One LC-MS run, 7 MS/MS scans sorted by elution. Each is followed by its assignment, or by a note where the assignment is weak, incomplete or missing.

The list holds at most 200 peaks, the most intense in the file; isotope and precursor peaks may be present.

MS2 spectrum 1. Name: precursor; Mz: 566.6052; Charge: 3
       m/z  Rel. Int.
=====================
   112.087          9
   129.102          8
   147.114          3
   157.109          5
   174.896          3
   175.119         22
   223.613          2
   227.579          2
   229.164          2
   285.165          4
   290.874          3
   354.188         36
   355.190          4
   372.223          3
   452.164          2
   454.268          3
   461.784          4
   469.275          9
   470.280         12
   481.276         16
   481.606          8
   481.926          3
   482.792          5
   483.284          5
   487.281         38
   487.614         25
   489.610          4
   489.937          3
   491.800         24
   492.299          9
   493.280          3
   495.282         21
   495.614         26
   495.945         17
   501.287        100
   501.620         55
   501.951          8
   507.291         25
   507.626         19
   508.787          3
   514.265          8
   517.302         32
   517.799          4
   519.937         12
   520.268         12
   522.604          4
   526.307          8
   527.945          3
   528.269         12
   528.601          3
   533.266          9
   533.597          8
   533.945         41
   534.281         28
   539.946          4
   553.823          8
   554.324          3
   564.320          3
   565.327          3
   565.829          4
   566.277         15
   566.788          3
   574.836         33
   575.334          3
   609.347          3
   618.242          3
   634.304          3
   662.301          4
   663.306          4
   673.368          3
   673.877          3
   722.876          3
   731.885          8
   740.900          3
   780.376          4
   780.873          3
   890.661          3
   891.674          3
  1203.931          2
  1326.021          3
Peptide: RQS[Phospho]PS[Phospho]PSTRPIRR (moderate) / RQS[Phospho]PSPS[Phospho]TRPIRR (very weak)
The site of the modification is ambiguous.
Organism: Homo sapiens; Measured neutral mass: 1696.794 Da
Marked peaks for the leading candidate: 112.087: imm(R-NH3); 157.109: y1-H2O; 175.119: y1; 285.165: b2; 354.188: b3-H3PO4; 355.190: b3-H3PO4 13C; 452.164: b3; 482.792: y8-H2O(2+); 483.284: y8-NH3(2+); 491.800: y8(2+); 492.299: y8(2+) 13C; 526.307: y9-H3PO4(2+); 533.945: prec-H3PO4(3+); 534.281: prec-H3PO4(3+) 13C; 574.836: y10-H3PO4(2+); 575.334: y10-H3PO4(2+) 13C; 618.242: b5-H3PO4

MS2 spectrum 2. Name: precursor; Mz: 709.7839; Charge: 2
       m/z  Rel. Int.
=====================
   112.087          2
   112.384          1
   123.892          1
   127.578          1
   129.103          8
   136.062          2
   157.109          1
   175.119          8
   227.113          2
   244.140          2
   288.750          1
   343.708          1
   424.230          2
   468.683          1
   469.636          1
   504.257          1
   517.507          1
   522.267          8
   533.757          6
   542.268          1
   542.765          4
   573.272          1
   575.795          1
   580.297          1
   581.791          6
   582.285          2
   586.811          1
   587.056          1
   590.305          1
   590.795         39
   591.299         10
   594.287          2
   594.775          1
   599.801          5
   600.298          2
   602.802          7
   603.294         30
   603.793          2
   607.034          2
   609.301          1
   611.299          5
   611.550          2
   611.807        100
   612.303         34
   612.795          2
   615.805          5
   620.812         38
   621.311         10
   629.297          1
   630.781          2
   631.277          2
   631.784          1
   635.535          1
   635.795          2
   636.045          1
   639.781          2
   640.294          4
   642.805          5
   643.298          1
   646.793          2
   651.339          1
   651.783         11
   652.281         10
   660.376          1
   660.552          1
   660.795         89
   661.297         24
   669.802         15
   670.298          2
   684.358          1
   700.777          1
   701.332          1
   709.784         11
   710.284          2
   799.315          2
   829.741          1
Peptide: SRYS[Phospho]RS[Phospho]PYSR (very weak) / SRY[Phospho]S[Phospho]RSPYSR (very weak) / SRY[Phospho]SRS[Phospho]PYSR (very weak) / S[Phospho]RYS[Phospho]RSPYSR (very weak)
The site of the modification is ambiguous.
Measured neutral mass: 1417.553 Da
Marked peaks for the leading candidate: 112.087: imm(R-NH3); 157.109: y1-H2O; 175.119: y1; 227.113: b2-NH3; 244.140: b2; 504.257: y4-H2O; 522.267: y4; 660.795: prec-H3PO4(2+); 661.297: prec-H3PO4(2+) 13C; 700.777: prec-H2O(2+); 709.784: prec(2+); 710.284: prec(2+) 13C; 799.315: b6-H3PO4

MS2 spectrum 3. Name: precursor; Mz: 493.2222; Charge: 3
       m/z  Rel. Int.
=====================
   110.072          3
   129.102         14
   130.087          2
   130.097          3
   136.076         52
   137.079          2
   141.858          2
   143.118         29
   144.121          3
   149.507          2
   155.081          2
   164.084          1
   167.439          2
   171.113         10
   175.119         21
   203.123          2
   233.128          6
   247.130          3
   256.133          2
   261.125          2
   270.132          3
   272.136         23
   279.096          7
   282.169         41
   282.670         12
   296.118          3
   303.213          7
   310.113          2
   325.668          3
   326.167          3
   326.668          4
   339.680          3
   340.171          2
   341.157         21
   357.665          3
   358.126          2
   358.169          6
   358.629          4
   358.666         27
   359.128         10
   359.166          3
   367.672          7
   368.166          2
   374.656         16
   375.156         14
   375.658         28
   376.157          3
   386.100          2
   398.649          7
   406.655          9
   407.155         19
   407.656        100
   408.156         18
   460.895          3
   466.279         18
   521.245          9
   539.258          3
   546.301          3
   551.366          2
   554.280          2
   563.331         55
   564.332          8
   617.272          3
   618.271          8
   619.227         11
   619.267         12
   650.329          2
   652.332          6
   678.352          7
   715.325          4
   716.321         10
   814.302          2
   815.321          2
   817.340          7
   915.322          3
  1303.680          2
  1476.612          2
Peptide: RDS[Phospho]PTYDPYKR (strong)
Modifications: phosphorylation on S3; Theoretical neutral mass: 1476.6399 Da; Organism: Homo sapiens; Measured neutral mass: 1476.645 Da
Marked peaks: 136.076: imm(Y); 137.079: imm(Y) 13C; 175.119: y1; 233.128: internal-PY-CO; 261.125: internal-PY; 270.132: b5-H3PO4(2+); 272.136: b2; 279.096: internal-YD; 282.169: y4(2+); 282.670: y4(2+) 13C; 303.213: y2; 310.113: b5-H2O(2+); 339.680: y5(2+); 341.157: b3-H3PO4; 466.279: y3; 539.258: b5-H3PO4; 546.301: y4-NH3; 563.331: y4; 564.332: y4 13C; 619.227: b5-H2O; 678.352: y5; 817.340: b7-H3PO4; 915.322: b7

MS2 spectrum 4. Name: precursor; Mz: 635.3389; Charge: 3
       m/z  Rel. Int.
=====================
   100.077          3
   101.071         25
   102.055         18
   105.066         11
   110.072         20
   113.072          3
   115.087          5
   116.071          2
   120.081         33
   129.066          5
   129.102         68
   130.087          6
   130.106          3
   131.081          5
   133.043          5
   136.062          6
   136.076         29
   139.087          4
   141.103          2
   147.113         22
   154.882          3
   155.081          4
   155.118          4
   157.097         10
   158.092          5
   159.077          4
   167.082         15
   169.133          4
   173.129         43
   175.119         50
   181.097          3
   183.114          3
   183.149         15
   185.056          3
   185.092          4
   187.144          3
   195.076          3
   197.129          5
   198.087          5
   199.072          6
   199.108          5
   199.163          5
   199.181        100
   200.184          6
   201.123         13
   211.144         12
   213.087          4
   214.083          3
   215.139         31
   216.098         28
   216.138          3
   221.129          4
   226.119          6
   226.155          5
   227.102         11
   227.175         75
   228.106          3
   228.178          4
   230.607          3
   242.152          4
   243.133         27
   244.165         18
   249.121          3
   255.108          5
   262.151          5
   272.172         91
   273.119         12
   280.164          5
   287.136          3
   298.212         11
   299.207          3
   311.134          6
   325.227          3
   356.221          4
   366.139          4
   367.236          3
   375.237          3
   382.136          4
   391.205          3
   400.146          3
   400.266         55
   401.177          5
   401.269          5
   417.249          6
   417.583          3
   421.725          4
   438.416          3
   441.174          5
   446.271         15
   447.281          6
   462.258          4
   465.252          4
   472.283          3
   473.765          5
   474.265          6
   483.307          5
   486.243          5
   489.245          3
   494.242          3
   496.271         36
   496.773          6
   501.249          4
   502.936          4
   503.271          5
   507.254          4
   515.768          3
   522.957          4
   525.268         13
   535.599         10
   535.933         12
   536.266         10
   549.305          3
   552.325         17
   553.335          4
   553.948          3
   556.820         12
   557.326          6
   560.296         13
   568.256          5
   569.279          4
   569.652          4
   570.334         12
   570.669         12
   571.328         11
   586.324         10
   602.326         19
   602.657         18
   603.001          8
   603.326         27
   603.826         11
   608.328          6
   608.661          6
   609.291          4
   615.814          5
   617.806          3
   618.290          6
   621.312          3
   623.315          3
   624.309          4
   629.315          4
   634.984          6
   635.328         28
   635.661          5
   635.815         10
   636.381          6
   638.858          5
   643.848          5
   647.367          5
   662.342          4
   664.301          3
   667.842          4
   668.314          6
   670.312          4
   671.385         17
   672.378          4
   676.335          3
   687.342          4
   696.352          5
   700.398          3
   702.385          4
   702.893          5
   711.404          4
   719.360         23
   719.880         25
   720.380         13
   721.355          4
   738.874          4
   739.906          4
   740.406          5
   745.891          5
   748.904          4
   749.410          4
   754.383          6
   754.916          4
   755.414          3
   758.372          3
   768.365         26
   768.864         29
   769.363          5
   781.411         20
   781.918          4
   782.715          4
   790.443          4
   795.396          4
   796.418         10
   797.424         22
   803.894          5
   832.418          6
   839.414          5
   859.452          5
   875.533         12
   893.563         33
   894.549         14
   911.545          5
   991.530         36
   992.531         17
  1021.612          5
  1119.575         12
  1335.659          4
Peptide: LLASQGSQGAPLLST[Phospho]PKR (moderate) / LLASQGSQGAPLLS[Phospho]TPKR (very weak)
The site of the modification is ambiguous.
Organism: Homo sapiens; Measured neutral mass: 1902.995 Da
Marked peaks for the leading candidate: 101.071: imm(Q); 158.092: y1-NH3; 175.119: y1; 199.181: a2; 200.184: a2 13C; 226.119: internal-GAP; 227.175: b2; 228.178: b2 13C; 242.152: y4-H3PO4(2+); 255.108: internal-SQG-H2O; 273.119: internal-SQG; 287.136: internal-ASQ; 298.212: b3; 367.236: b4-H2O; 382.136: internal-LST[Phospho]; 391.205: y6(2+); 400.266: y3; 401.177: internal-QGSQ; 401.269: y3 13C; 447.281: y8-H3PO4(2+); 483.307: y4-H3PO4; 496.271: y8(2+); 496.773: y8(2+) 13C; 536.266: y15(3+); 552.325: b6-H2O; 560.296: y10(2+); 570.334: b6; 615.814: y11-NH3(2+); 647.367: y13-H3PO4(2+); 667.842: y12(2+); 668.314: y5; 687.342: y13-H2O(2+); 696.352: y13(2+); 711.404: y14-H3PO4(2+); 754.916: y15-H3PO4(2+); 755.414: y15-H3PO4(2+) 13C; 781.411: y6; 790.443: y16-H3PO4(2+); 795.396: y15-NH3(2+); 803.894: y15(2+); 839.414: y16(2+); 893.563: y8-H3PO4; 991.530: y8; 992.531: y8 13C; 1021.612: y10-H3PO4; 1119.575: y10

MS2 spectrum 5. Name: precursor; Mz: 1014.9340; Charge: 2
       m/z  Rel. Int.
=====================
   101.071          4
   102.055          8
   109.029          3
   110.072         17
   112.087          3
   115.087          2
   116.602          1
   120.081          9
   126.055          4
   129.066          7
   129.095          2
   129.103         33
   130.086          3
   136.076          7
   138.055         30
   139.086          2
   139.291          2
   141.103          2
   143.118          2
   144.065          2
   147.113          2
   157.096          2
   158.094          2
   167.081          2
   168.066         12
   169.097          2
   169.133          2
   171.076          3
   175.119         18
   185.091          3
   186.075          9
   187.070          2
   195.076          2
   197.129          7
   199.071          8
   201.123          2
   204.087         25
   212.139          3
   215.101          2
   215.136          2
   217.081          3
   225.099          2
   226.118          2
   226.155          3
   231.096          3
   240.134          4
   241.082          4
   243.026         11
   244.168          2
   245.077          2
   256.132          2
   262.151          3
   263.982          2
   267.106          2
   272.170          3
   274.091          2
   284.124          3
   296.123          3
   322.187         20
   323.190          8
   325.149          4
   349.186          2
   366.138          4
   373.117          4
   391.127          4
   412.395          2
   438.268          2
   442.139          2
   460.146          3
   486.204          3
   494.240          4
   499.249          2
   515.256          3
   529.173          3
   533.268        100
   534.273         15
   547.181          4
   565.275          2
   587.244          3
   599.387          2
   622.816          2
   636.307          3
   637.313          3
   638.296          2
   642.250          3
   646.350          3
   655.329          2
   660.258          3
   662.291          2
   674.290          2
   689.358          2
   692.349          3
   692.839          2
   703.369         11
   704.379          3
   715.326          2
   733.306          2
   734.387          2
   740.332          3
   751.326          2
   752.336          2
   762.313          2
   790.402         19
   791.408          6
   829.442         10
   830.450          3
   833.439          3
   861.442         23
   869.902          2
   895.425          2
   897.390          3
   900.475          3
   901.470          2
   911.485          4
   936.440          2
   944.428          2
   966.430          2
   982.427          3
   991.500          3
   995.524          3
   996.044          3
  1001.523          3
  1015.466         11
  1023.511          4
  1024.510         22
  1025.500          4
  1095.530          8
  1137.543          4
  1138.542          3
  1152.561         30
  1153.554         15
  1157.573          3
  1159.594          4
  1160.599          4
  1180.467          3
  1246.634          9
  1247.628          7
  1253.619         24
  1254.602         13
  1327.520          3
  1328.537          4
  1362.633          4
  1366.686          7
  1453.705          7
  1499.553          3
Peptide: S[Phospho]SSM[Oxidation]SSLTGAYASGIPSSSR (very weak) / SSS[Phospho]M[Oxidation]SSLTGAYASGIPSSSR (very weak) / SS[Phospho]SM[Oxidation]SSLTGAYASGIPSSSR (very weak) / SSSM[Oxidation]S[Phospho]SLTGAYASGIPSSSR (very weak)
The site of the modification is ambiguous.
Organism: Homo sapiens; Measured neutral mass: 2027.853 Da
Marked peaks for the leading candidate: 101.071: internal-GA-CO; 112.087: imm(R-NH3); 129.066: internal-GA; 136.076: imm(Y); 157.096: internal-PS-CO; 158.094: y1-NH3; 167.081: internal-PS-H2O; 175.119: y1; 185.091: internal-PS; 201.123: internal-SL; 262.151: y2; 349.186: y3; 391.127: b4-H3PO4; 515.256: y5-H2O; 533.268: y5; 534.273: y5 13C; 646.350: y6; 703.369: y7; 790.402: y8; 791.408: y8 13C; 861.442: y9; 1024.510: y10; 1095.530: y11; 1152.561: y12; 1253.619: y13; 1366.686: y14; 1453.705: y15

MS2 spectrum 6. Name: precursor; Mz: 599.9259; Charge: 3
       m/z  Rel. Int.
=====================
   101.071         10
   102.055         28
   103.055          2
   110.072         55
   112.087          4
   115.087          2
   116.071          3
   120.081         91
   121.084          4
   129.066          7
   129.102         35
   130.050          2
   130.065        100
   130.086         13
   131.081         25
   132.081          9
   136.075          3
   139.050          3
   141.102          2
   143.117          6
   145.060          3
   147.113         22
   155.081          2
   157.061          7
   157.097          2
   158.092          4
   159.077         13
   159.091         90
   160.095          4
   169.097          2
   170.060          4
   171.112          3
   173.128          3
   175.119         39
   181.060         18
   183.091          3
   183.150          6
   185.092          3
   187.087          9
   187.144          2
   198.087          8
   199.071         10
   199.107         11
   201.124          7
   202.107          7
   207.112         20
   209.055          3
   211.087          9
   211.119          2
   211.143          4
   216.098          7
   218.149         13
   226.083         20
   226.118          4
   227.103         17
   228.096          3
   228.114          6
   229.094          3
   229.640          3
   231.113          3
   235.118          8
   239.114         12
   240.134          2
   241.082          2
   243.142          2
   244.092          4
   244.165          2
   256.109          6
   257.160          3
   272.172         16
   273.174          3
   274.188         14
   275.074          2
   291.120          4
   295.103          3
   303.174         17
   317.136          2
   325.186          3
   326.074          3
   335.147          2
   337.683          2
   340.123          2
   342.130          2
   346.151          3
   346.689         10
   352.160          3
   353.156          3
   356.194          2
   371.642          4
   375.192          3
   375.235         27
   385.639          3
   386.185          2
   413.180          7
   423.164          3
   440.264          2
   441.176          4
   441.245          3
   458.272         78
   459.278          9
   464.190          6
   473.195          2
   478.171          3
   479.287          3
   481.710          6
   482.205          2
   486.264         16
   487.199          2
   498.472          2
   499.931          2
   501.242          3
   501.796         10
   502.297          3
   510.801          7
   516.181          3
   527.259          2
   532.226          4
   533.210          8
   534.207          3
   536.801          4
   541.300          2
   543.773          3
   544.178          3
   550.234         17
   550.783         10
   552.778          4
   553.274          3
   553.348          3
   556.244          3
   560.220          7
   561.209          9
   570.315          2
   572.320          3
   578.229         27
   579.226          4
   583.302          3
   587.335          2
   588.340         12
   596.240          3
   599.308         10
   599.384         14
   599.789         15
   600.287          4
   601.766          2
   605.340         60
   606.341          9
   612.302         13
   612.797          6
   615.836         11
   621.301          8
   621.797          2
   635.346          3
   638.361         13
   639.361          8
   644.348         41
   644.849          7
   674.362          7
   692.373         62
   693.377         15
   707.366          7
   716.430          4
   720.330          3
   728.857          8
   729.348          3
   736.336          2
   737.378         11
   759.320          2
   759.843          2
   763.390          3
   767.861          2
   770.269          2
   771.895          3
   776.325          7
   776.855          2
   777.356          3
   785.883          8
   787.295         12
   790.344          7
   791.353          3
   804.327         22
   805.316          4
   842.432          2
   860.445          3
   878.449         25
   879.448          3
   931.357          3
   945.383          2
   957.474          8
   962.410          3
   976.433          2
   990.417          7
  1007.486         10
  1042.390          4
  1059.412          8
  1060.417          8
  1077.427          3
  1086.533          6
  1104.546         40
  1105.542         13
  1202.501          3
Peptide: ENNTHPEWSFT[Phospho]TVR (very strong)
Modifications: phosphorylation on T11; Theoretical neutral mass: 1796.7519 Da; Organism: Homo sapiens; Measured neutral mass: 1796.756 Da
Marked peaks: 102.055: a1; 110.072: imm(H); 112.087: imm(R-NH3); 120.081: imm(F); 121.084: imm(F) 13C; 158.092: y1-NH3; 159.091: imm(W); 160.095: imm(W) 13C; 173.128: internal-TV-CO; 175.119: y1; 199.107: internal-PE-CO; 201.124: internal-TV; 211.119: internal-TH-CO; 216.098: a2; 226.083: b2-H2O; 227.103: internal-PE; 229.094: internal-NN; 229.640: y4-H3PO4(2+); 235.118: internal-HP; 239.114: internal-TH; 244.092: b2; 257.160: y2-NH3; 274.188: y2; 303.174: y5-H3PO4(2+); 335.147: internal-NTH-H2O; 340.123: b3-H2O; 346.689: y6-H3PO4(2+); 352.160: y5(2+); 353.156: internal-NTH; 375.235: y3; 413.180: internal-PEW; 441.176: b4-H2O; 458.272: y4-H3PO4; 459.278: y4-H3PO4 13C; 552.778: y9-H3PO4(2+); 553.274: y9-H3PO4(2+) 13C; 556.244: y4; 578.229: b5-H2O; 596.240: b5; 601.766: y9(2+); 605.340: y5-H3PO4; 606.341: y5-H3PO4 13C; 621.301: y10-H3PO4(2+); 621.797: y10-H3PO4(2+) 13C; 692.373: y6-H3PO4; 693.377: y6-H3PO4 13C; 728.857: y12-H3PO4(2+); 785.883: y13-H3PO4(2+); 790.344: y6; 791.353: y6 13C; 804.327: b7-H2O; 805.316: b7-NH3; 878.449: y7-H3PO4; 879.448: y7-H3PO4 13C; 976.433: y7; 990.417: b8-H2O; 1007.486: y8-H3PO4; 1077.427: b9-H2O; 1104.546: y9-H3PO4; 1105.542: y9-H3PO4 13C

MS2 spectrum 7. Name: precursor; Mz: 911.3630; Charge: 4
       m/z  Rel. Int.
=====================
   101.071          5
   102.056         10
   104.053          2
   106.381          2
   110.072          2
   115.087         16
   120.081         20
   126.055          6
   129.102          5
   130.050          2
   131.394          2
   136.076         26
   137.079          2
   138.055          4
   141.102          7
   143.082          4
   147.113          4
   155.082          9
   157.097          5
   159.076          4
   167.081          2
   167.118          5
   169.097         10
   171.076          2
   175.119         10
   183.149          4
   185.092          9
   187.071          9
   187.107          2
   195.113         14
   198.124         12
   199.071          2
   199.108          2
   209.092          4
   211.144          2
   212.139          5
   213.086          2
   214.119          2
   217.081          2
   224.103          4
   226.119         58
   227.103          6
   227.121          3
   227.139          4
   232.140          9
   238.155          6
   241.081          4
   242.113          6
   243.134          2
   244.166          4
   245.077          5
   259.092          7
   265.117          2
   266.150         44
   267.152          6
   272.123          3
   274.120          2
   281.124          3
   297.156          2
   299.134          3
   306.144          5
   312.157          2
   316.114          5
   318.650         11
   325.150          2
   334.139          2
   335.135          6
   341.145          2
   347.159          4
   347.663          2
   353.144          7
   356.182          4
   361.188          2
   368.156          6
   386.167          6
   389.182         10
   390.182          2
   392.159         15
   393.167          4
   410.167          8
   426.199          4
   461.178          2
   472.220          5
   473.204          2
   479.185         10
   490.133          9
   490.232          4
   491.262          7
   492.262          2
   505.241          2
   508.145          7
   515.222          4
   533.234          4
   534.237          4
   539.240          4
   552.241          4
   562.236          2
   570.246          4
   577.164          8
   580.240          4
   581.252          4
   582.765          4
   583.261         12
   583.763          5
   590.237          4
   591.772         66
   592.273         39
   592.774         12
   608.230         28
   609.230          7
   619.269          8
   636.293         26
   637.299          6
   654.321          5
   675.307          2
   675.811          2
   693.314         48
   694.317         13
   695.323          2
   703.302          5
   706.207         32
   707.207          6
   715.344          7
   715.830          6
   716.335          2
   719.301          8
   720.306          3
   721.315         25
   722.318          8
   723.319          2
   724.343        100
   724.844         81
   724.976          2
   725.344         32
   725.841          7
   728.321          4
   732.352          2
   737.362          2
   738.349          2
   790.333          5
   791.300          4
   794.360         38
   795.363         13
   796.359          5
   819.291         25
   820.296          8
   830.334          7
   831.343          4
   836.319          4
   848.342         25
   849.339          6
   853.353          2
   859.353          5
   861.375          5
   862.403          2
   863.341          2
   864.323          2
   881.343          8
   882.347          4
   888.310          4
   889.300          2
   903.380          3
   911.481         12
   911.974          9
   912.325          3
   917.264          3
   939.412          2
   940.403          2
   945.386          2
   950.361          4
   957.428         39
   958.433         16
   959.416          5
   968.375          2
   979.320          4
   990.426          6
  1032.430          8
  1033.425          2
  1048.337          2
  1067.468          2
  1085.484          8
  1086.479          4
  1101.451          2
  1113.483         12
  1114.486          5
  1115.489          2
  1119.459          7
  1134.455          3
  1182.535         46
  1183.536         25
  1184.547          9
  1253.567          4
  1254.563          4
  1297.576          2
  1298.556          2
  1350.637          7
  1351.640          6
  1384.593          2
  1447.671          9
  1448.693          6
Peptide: [Gln->pyro-Glu]-QAST[Phospho]GS[Phospho]ELC[Carbamidomethyl]SPSPGSGSFGEEPPAPQYTGPFC[Carbamidomethyl]GR (weak) / [Gln->pyro-Glu]-QAS[Phospho]TGS[Phospho]ELC[Carbamidomethyl]SPSPGSGSFGEEPPAPQYTGPFC[Carbamidomethyl]GR (very weak) / [Gln->pyro-Glu]-QAS[Phospho]TGSELC[Carbamidomethyl]S[Phospho]PSPGSGSFGEEPPAPQYTGPFC[Carbamidomethyl]GR (very weak) / [Gln->pyro-Glu]-QAST[Phospho]GSELC[Carbamidomethyl]S[Phospho]PSPGSGSFGEEPPAPQYTGPFC[Carbamidomethyl]GR (very weak)
The site of the modification is ambiguous.
Organism: Homo sapiens; Measured neutral mass: 3641.423 Da
Marked peaks for the leading candidate: 101.071: imm(Q); 102.056: imm(E); 120.081: imm(F); 136.076: imm(Y); 137.079: imm(Y) 13C; 141.102: internal-PA-CO; 155.082: a2; 157.097: internal-SP-CO; 159.076: internal-AS; 167.081: internal-SP-H2O; 167.118: internal-PP-CO; 169.097: internal-PA; 175.119: y1; 185.092: internal-SP; 187.071: internal-GE; 195.113: internal-PP; 198.124: internal-PQ-CO; 199.108: internal-EP-CO; 209.092: internal-EP-H2O; 226.119: internal-PQ; 227.103: internal-EP; 227.121: internal-PQ 13C; 232.140: y2; 241.081: internal-EE-H2O; 242.113: a3; 243.134: internal-EL; 259.092: internal-EE; 265.117: internal-YT; 266.150: internal-PPA; 267.152: internal-PPA 13C; 272.123: internal-SPS; 274.120: internal-LC[Carbamidomethyl]; 297.156: internal-APQ; 299.134: internal-PGSG; 316.114: internal-GEE; 318.650: y5(2+); 334.139: internal-FGE; 347.159: y6(2+); 347.663: y6(2+) 13C; 353.144: b4-H3PO4; 386.167: internal-PGSGS; 389.182: internal-PQY; 390.182: internal-PQY 13C; 410.167: b5-H3PO4; 426.199: internal-PSPGS; 490.133: b5-H2O; 490.232: internal-PQYT; 491.262: internal-PPAPQ; 492.262: internal-PPAPQ 13C; 508.145: b5; 533.234: internal-PGSGSF; 534.237: y9-H2O(2+); 539.240: y4; 577.164: b6-H3PO4; 582.765: y10-H2O(2+); 583.261: y10-NH3(2+); 583.763: y10-NH3(2+) 13C; 591.772: y10(2+); 592.273: y10(2+) 13C; 592.774: y10(2+) 13C2; 619.269: y5-NH3; 636.293: y5; 637.299: y5 13C; 654.321: internal-PPAPQY; 693.314: y6; 694.317: y6 13C; 695.323: y6 13C2; 706.207: b7-H3PO4; 707.207: b7-H3PO4 13C; 715.344: y13-H2O(2+); 715.830: y13-NH3(2+); 716.335: y13-NH3(2+) 13C; 724.343: y13(2+); 724.844: y13(2+) 13C; 725.344: y13(2+) 13C2; 725.841: y13(2+) 13C3; 794.360: y7; 795.363: y7 13C; 819.291: b8-H3PO4; 820.296: b8-H3PO4 13C; 917.264: b8; 939.412: y8-H2O; 940.403: y8-NH3; 957.428: y8; 958.433: y8 13C; 979.320: b9-H3PO4; 990.426: y18-NH3(2+); 1067.468: y9-H2O; 1085.484: y9; 1086.479: y9 13C; 1182.535: y10; 1183.536: y10 13C; 1184.547: y10 13C2; 1253.567: y11; 1254.563: y11 13C; 1350.637: y12; 1351.640: y12 13C; 1447.671: y13

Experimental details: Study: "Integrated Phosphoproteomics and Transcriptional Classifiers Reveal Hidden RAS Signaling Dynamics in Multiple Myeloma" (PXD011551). Organism of origin: Homo sapiens. Experimental condition: health: multiple myeloma; strain: MM.1S; extract: phosphopeptide enrichment (Fe3+-IMAC). Digest: trypsin. How were the spectra acquired? On Q Exactive Plus, using HCD.